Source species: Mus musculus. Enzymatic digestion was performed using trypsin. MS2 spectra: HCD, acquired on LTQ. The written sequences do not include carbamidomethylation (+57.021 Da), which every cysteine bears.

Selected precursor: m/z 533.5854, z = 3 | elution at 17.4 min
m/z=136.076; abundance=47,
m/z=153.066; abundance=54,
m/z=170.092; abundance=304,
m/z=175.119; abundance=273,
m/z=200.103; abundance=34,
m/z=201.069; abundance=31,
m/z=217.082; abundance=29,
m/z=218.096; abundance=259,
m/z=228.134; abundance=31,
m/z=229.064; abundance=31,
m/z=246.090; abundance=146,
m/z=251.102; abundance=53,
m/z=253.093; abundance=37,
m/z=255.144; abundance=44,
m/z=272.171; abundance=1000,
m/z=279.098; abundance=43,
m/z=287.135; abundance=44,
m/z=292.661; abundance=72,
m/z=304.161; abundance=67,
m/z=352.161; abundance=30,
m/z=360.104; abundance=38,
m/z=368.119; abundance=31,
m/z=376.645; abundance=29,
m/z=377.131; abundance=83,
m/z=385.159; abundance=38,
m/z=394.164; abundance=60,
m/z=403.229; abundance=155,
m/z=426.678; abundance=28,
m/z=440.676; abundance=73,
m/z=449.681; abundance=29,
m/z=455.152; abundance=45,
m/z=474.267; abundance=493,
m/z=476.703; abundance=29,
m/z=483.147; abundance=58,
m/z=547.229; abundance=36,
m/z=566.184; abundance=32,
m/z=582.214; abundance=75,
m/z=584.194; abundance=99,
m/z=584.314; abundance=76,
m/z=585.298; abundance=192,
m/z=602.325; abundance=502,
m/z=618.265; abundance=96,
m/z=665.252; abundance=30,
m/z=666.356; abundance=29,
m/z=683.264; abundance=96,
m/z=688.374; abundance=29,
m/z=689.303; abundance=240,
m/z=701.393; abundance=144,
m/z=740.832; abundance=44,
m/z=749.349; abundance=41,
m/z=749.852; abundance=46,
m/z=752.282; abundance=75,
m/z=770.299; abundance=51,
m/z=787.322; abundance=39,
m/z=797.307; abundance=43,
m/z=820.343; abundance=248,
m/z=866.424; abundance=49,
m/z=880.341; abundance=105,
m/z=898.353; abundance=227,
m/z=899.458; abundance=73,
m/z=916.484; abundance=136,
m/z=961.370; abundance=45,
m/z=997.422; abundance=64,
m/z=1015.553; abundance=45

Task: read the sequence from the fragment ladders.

The precursor at m/z 533.5854 with charge 3+ has a neutral mass of 1597.734 Da.

y ions, from the C-terminus, starting at water plus a proton (19.018):
y1 175.119: +156.101 = R
y2 304.161: +129.042 = E
y3 403.229: +99.068 = V
y4 474.267: +71.038 = A
y5 602.325: +128.058 = Q
y6 701.393: +99.068 = V
y8 916.484: +215.091 = maybe N + T, or Q + S; order not shown
y9 1015.553: +99.069 = V
Taking the last y ion from MH+ leaves 583.19 = a gap of unknown composition

b ions: N-terminus first, starting mass one proton (1.007):
b2 217.082: +216.075 = maybe D + T, or E + S; order not shown
b? 584.194: +367.112 = a gap of unknown composition
b? 683.264: +99.070 = V
b? 770.299: +87.035 = S
b? 898.353: +128.054 = Q
b? 997.422: +99.069 = V

These steps get as far as <216.075><367.112>VSQVQAVER, leaving the gaps open.

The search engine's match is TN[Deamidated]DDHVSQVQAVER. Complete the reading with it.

The gap of 216.075 is TN[Deamidated], calculated 216.075.
The gap of 367.112 is DDH, calculated 367.113.
Peptide mass: 1597.733 Da (calculated).

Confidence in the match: secure, 99%
Assignments:
* 175.119 = y1
* 200.103 = int. QA
* 217.082 = b2
* 228.134 = int. QV
* 253.093 = int. DH
* 287.135 = y2-NH3
* 292.661 = y5-H2O++
* 304.161 = y2
* 352.161 = int. DHV
* 368.119 = int. DDH
* 376.645 = b7-H2O++
* 403.229 = y3
* 440.676 = b8-H2O++
* 449.681 = b8++
* 474.267 = y4
* 483.147 = int. N[Deamidated]DDH
* 566.184 = b5-H2O
* 584.194 = b5
* 584.314 = y5-H2O
* 585.298 = y5-NH3
* 602.325 = y5
* 665.252 = b6-H2O
* 683.264 = b6
* 701.393 = y6
* 740.832 = y13-NH3++
* 749.349 = y13++
* 749.852 = y13++ isotope
* 752.282 = b7-H2O
* 770.299 = b7
* 880.341 = b8-H2O
* 898.353 = b8
* 899.458 = y8-NH3
* 916.484 = y8
* 997.422 = b9
* 1015.553 = y9